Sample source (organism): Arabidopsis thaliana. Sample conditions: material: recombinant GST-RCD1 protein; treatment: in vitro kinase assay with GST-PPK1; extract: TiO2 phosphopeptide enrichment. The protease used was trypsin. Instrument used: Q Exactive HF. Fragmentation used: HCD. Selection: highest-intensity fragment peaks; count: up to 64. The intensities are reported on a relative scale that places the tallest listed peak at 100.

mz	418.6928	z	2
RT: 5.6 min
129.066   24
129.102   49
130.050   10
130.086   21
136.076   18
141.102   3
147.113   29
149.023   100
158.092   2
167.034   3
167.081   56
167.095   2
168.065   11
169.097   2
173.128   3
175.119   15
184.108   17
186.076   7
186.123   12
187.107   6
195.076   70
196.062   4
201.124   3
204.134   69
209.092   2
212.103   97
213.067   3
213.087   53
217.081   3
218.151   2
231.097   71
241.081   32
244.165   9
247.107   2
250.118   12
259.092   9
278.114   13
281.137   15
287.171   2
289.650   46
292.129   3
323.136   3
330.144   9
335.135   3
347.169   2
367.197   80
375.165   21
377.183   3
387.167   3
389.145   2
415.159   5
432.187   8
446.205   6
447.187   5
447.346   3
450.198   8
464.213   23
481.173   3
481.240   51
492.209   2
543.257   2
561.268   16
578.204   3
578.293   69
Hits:
1. EEPNYGK: 99%
Monoisotopic mass: 835.3712 Da
Share of listed intensity explained: 63%
Cleavages seen: 5 of 6
Peptide ends: one end was not made by the enzyme
Assignments:
m/z 129.102: y(1)-H2O
m/z 130.086: y(1)-NH3
m/z 136.076: Imm-Y
m/z 147.113: y(1)
m/z 184.108: int PN-CO
m/z 186.123: y(2)-H2O
m/z 187.107: y(2)-NH3
m/z 204.134: y(2)
m/z 212.103: int PN
m/z 231.097: a(2)
m/z 241.081: b(2)-H2O
m/z 250.118: int NY-CO
m/z 259.092: b(2)
m/z 278.114: int NY
m/z 281.137: y(5)-NH3++
m/z 289.650: y(5)++
m/z 335.135: int NYG
m/z 367.197: y(3)
m/z 375.165: int PNY
m/z 432.187: int PNYG
m/z 464.213: y(4)-NH3
m/z 481.240: y(4)
m/z 561.268: y(5)-NH3
m/z 578.293: y(5)